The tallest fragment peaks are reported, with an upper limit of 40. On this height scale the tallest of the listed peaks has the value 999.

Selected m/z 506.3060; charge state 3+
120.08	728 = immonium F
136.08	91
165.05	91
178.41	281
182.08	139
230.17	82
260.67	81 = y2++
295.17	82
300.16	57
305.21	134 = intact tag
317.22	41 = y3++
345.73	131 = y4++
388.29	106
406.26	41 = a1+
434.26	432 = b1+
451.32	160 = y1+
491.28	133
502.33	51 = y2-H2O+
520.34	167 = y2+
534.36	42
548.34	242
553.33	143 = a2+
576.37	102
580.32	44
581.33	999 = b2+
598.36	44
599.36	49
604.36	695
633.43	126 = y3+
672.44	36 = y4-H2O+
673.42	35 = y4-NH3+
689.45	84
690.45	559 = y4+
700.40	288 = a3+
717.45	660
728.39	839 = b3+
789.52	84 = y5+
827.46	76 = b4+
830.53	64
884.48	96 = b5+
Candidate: [TMTpro]-EFFVGLS[Dehydrated]K[TMTpro]
Estimated confidence: high, 90%
PTMs: a TMTpro tag on the N-terminus, dehydration on S7 and a TMTpro tag on K8
Formula: C61[13C]14H115N11[15N]4O17
Theoretical neutral mass: 1515.8946 Da
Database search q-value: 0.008
Precursor neutral mass: 1515.896 Da

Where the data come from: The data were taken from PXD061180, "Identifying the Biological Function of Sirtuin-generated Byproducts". Organism(s): Homo sapiens. Enzyme: trypsin. Data were collected with HCD fragmentation on Orbitrap Fusion Lumos.